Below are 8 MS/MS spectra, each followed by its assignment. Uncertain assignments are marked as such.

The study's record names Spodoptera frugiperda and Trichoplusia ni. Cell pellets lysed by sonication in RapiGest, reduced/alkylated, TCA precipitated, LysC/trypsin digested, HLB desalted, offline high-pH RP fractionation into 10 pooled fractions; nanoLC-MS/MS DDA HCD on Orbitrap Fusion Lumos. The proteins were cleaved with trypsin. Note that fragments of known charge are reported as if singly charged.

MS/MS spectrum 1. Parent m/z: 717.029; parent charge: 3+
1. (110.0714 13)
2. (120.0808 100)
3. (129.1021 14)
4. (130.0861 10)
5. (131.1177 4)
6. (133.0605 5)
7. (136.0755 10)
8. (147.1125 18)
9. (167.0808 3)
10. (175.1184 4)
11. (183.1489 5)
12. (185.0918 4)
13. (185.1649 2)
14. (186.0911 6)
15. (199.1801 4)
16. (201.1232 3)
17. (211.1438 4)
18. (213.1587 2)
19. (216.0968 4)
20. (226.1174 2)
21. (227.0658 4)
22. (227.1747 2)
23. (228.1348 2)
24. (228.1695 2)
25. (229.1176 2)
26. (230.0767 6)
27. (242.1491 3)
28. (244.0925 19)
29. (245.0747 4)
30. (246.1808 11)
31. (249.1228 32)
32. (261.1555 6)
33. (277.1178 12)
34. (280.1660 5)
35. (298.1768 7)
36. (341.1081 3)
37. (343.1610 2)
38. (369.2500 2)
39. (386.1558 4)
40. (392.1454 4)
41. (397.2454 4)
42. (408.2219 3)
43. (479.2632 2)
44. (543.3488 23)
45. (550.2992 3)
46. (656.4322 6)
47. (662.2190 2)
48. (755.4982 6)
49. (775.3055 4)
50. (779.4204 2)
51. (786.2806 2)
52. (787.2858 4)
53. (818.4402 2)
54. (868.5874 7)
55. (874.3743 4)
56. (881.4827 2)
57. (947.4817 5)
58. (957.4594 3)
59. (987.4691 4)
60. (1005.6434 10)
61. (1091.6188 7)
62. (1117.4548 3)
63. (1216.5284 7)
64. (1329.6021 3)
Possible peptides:
- FEDNLDDYMHLVIPSIVK selected as M+1 (0.99)
Bonds covered: 9 of 17 | Neutral mass: 2148.065 Da (M+1 peak)
Explained peaks: immonium H 110.0714; immonium F 120.0808; y1-H2O 129.1021; y1-NH3 130.0861; immonium Y 136.0755; y1 147.1125; internal PS-H2O 167.0808; internal IP-CO 183.1489; internal PS 185.0918; internal LV-CO 185.1649; internal SI 201.1232; internal IP 211.1438; internal LV 213.1587; internal ED-H2O 227.0658; internal NL 228.1348; y2-H2O 228.1695; internal LD 229.1176; internal DN 230.0767; internal ED 245.0747; y2 246.1808; a2 249.1228; b2 277.1178; internal IPS-H2O 280.1660; internal IPS 298.1768; internal DNL 343.1610; y7-H2O++ 369.2500; b3 392.1454; internal VIPS 397.2454; y5 543.3488; y6 656.4322; y7 755.4982; y8 868.5874; y9 1005.6434

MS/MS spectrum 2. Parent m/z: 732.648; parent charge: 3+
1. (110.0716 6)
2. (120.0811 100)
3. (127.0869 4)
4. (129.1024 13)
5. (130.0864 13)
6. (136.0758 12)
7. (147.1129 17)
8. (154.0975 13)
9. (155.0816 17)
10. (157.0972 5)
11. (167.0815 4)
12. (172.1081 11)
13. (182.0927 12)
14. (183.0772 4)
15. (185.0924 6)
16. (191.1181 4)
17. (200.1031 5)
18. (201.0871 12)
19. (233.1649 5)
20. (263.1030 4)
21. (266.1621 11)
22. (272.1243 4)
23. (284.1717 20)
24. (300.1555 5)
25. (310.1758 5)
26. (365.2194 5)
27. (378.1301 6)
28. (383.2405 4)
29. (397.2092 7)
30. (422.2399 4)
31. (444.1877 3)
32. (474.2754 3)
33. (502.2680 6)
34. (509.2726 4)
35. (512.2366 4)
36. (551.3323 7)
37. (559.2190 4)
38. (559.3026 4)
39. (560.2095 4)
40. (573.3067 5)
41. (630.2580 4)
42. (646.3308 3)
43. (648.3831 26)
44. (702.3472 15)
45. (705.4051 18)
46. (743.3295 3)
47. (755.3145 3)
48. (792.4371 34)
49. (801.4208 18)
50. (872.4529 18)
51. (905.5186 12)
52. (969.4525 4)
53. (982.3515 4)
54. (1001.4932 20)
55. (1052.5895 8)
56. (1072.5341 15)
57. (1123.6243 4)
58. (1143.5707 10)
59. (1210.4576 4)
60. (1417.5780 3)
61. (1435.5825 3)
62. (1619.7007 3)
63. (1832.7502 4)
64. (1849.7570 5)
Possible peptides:
- QAFDDAIAELDTLNEDSYK + a calcium ion in place of two protons (+37.947 Da) (site open) (0.90)
Neutral mass: 2194.922 Da
Explained peaks: immonium F 120.0811; y1-H2O 129.1024; y1-NH3 130.0864; immonium Y 136.0758; y1 147.1129; a2 172.1081; b2-H2O 182.0927; b2-NH3 183.0772; b2 200.1031; internal DAI 300.1555; y2 310.1758; internal FDD 378.1301; y3 397.2092; b4-H2O 444.1877; y4 512.2366; b5-H2O 559.2190; b5-NH3 560.2095; b6-H2O 630.2580; b7-H2O 743.3295; y6 755.3145; y8 969.4525; b11-NH3 1210.4576; y12-H2O 1417.5780; y12 1435.5825; y14 1619.7007; y16-NH3 1832.7502; y16 1849.7570

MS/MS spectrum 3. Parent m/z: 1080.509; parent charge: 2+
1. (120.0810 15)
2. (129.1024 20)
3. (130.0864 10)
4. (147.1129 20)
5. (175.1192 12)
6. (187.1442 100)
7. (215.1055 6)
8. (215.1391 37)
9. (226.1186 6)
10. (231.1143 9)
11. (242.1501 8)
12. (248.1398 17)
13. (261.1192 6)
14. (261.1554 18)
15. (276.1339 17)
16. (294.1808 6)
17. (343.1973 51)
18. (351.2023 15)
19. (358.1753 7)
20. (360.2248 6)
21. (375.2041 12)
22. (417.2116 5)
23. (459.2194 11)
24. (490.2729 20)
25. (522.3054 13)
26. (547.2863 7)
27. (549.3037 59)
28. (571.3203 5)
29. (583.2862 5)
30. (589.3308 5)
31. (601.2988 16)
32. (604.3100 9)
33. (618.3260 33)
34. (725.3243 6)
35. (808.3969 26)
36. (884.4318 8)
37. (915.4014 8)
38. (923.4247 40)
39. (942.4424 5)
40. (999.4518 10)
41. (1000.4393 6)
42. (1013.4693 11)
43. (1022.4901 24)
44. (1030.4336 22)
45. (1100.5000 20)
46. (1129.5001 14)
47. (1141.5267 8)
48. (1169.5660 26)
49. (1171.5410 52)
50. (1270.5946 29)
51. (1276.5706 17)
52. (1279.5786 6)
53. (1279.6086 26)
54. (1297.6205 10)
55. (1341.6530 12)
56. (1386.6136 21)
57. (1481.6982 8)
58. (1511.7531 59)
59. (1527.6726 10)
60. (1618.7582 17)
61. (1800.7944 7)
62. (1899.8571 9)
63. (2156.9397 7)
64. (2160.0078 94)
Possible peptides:
- C(+39.99)RLEQTLEQEQEC(+57.02)LVNK (0.70)
Neutral mass: 2159.003 Da
Explained peaks: y1-H2O 129.1024; y1-NH3 130.0864; y1 147.1129; y2 261.1554; y3-NH3 343.1973; y3 360.2248; b7 884.4318; b8 1013.4693; b9 1141.5267; y10 1276.5706; b12 1527.6726; y13 1618.7582; b14 1800.7944; b15 1899.8571; precursor 2160.0078

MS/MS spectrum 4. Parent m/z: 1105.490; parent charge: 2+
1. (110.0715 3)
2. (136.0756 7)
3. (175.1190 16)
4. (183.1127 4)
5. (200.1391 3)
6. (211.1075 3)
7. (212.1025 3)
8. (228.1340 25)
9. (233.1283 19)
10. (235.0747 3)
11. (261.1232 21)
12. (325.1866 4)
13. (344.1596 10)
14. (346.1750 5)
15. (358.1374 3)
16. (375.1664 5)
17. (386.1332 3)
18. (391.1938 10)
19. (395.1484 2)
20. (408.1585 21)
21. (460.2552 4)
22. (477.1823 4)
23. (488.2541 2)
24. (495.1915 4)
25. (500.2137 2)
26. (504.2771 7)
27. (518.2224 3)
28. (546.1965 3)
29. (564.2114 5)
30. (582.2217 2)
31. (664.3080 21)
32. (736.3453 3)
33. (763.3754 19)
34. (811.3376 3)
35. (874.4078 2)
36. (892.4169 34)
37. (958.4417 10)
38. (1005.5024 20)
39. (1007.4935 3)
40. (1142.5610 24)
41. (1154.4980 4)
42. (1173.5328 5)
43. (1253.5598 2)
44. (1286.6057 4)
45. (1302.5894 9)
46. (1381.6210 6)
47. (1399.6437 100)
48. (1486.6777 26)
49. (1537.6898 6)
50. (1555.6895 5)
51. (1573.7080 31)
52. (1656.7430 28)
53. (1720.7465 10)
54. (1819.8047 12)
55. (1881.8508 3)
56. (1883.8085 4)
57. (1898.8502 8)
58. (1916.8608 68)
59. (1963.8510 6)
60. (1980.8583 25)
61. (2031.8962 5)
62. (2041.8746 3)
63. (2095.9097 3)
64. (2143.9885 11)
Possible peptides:
- INPYM(+15.99)SSPC(+57.02)HIEVC(+57.02)LSER selected as M+2 (0.90)
Bonds covered: 15 of 17 | Neutral mass: 2208.965 Da (M+2 peak)
Explained peaks: immonium H 110.0715; immonium Y 136.0756; y1 175.1190; a2 200.1391; b2-NH3 211.1075; internal NP 212.1025; b2 228.1340; internal PY-CO 233.1283; internal M(+15.99)S 235.0747; internal PY 261.1232; b3 325.1866; internal NPY 375.1664; y3 391.1938; internal PC(+57.02)H 395.1484; internal PYM(+15.99) 408.1585; a4 460.2552; b4 488.2541; internal PYM(+15.99)S 495.1915; y4 504.2771; internal PYM(+15.99)SS 582.2217; y5 664.3080; internal PC(+57.02)HIEV 736.3453; y6 763.3754; y7-H2O 874.4078; y7 892.4169; y8 1005.5024; y9 1142.5610; y10 1302.5894; b12-CH4SO 1381.6210; y11 1399.6437; y12 1486.6777; y13-H2O 1555.6895; y13 1573.7080; y14-CH4SO 1656.7430; y14 1720.7465; y15-CH4SO 1819.8047; y15 1883.8085; y16-CH4SO 1916.8608; y16 1980.8583

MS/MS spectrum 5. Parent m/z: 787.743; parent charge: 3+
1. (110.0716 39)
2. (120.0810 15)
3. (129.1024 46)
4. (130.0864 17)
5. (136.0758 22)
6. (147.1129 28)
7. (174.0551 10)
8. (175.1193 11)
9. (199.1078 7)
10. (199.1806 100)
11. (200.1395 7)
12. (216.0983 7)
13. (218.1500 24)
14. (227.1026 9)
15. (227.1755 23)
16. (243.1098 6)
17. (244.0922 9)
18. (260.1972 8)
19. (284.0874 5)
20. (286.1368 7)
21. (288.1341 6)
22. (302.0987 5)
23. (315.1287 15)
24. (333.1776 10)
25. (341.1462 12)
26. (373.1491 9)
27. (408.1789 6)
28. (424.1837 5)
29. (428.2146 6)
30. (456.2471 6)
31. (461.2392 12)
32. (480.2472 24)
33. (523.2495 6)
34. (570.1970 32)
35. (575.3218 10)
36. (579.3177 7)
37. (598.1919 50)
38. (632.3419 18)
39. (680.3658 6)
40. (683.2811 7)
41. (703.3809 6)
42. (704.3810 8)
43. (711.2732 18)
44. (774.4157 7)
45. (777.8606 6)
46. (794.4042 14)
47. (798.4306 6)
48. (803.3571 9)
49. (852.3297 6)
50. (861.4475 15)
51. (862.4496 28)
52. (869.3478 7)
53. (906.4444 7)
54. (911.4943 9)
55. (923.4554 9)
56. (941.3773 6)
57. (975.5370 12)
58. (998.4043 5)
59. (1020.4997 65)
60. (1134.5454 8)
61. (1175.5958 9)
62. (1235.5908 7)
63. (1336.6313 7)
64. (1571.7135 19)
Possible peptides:
- LIGDAAKNQLTTNPENTVFDAK selected as M+1 (0.99)
Bonds covered: 14 of 21 | Neutral mass: 2360.207 Da (M+1 peak)
Explained peaks: immonium F 120.0810; y1-H2O 129.1024; y1-NH3 130.0864; y1 147.1129; internal PE-CO 199.1078; a2 199.1806; y2-H2O 200.1395; internal TN 216.0983; y2 218.1500; internal PE 227.1026; b2 227.1755; internal NQ 243.1098; internal EN 244.0922; internal GDAA 315.1287; y3 333.1776; internal NPE 341.1462; b9++ 456.2471; y4 480.2472; y5 579.3177; y6 680.3658; y7 794.4042; b9 911.4943; y8 923.4554; y9 1020.4997; y10 1134.5454; y11 1235.5908; y12 1336.6313

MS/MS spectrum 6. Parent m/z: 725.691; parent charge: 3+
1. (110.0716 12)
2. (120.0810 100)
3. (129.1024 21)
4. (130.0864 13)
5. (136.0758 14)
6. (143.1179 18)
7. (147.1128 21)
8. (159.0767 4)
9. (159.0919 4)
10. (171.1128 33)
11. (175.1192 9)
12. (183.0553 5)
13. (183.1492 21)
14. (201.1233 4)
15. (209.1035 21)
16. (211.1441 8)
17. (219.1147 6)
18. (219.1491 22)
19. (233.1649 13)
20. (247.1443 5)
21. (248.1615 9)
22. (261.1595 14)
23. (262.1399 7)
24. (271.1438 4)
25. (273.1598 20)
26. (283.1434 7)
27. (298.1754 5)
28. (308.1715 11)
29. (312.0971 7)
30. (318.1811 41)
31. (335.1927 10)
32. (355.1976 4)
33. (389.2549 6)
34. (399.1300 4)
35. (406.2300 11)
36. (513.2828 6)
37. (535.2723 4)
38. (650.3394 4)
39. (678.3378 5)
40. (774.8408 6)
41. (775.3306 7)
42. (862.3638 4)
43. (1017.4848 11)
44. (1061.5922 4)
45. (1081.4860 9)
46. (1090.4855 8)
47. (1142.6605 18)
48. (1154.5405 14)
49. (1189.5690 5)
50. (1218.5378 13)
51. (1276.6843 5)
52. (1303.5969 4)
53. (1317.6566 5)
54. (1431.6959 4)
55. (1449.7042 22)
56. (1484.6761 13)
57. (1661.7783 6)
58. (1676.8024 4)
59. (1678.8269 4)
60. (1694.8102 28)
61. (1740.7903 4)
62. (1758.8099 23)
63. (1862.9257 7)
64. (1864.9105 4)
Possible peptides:
- VAFVPISGWHGDNM(+15.99)LEASTK (0.99)
Bonds covered: 11 of 19 | Neutral mass: 2174.051 Da
Explained peaks: immonium H 110.0716; immonium F 120.0810; y1-H2O 129.1024; y1-NH3 130.0864; a2 143.1179; y1 147.1128; internal AS 159.0767; y3-H2O++ 159.0919; b2 171.1128; internal PI-CO 183.1492; internal IS 201.1233; internal PI 211.1441; internal AF 219.1147; internal FV-CO 219.1491; internal FV 247.1443; y2 248.1615; internal PIS 298.1754; b3 318.1811; y3 335.1927; internal PISG 355.1976; y4 406.2300; y5 535.2723; internal PISGWH 678.3378; y14++ 774.8408; y10-CH4SO 1017.4848; y10 1081.4860; y11-CH4SO 1154.5405; y11 1218.5378; y14-CH4SO 1484.6761; y16-CH4SO 1694.8102; y16-H2O 1740.7903; y16 1758.8099

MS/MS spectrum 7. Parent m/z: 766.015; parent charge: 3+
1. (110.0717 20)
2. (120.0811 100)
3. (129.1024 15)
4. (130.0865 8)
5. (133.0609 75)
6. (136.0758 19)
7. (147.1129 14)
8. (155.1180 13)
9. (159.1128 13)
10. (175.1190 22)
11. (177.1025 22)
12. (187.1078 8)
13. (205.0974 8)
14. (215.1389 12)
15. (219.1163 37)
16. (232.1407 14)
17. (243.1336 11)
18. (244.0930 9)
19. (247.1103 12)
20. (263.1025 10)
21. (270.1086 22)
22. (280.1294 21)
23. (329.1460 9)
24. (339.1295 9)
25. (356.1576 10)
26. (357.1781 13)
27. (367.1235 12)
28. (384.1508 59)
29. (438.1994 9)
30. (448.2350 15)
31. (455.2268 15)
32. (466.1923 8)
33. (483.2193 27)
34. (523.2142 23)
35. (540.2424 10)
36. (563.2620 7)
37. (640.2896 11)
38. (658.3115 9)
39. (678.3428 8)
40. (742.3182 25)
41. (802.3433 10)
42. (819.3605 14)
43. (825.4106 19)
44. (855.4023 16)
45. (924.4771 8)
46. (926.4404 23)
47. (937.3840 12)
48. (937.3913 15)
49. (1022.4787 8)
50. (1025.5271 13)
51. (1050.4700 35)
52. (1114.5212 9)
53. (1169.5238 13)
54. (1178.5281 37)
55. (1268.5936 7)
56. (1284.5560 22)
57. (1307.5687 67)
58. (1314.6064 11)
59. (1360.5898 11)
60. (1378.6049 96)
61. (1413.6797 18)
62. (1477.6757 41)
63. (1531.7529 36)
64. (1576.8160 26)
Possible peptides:
- SVEM(+15.99)HHEALQEAVPGDNVGFN (0.85)
Bonds covered: 9 of 20 | Neutral mass: 2295.023 Da
Explained peaks: immonium H 110.0717; immonium F 120.0811; y1 133.0609; a2 159.1128; internal GF-CO 177.1025; b2 187.1078; internal GF 205.0974; y2-NH3 263.1025; internal PGD 270.1086; y2 280.1294; internal QEA 329.1460; internal PGDN 384.1508; internal PGDNV 483.2193; internal PGDNVG 540.2424; y8-NH3 802.3433; y8 819.3605; b8 937.3840; a9 1022.4787; b9 1050.4700; b10-CH4SO 1114.5212; b10 1178.5281; b11 1307.5687; b12-CH4SO 1314.6064; b12-H2O 1360.5898; b12 1378.6049; b13-CH4SO 1413.6797; b13 1477.6757

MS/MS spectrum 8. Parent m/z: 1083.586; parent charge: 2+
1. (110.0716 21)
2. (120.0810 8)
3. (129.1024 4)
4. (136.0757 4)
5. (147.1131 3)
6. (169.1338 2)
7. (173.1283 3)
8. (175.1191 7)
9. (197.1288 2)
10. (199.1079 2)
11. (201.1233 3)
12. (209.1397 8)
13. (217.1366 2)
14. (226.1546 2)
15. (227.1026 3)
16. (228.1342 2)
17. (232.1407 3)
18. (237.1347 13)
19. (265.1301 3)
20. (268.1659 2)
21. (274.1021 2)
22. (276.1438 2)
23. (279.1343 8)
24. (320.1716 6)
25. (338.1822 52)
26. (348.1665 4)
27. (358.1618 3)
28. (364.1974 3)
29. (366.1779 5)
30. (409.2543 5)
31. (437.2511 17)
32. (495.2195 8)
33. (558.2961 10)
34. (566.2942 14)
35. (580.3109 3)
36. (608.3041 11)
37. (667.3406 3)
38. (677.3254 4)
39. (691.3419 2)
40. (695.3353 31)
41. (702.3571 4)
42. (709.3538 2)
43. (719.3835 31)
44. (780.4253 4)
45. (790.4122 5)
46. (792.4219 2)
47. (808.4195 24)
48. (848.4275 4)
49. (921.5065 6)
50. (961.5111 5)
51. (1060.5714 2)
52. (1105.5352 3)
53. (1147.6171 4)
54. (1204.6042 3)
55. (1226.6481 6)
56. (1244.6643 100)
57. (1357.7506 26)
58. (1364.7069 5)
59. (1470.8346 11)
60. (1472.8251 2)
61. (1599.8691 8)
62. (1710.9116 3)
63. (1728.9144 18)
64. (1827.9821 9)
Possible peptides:
- TVHVEEIIPSVIEPSFGVGR selected as M+1 (0.99)
Bonds covered: 14 of 19 | Neutral mass: 2165.157 Da (M+1 peak)
Explained peaks: immonium H 110.0716; immonium F 120.0810; a2 173.1283; y1 175.1191; internal EP-CO 199.1079; b2 201.1233; internal VH-CO 209.1397; internal EP 227.1026; y2 232.1407; internal VH 237.1347; b3-H2O 320.1716; b3 338.1822; internal HVE-H2O 348.1665; internal VEE 358.1618; internal HVE 366.1779; a4 409.2543; b4 437.2511; internal HVEE 495.2195; b5 566.2942; a6 667.3406; b6-H2O 677.3254; b6 695.3353; y7-NH3 702.3571; y7 719.3835; a7 780.4253; b7-H2O 790.4122; b7 808.4195; y8 848.4275; b8 921.5065; y9 961.5111; y10 1060.5714; y11 1147.6171; y12-H2O 1226.6481; y12 1244.6643; y13 1357.7506; y14 1470.8346; y15 1599.8691; y16-H2O 1710.9116; y16 1728.9144; y17 1827.9821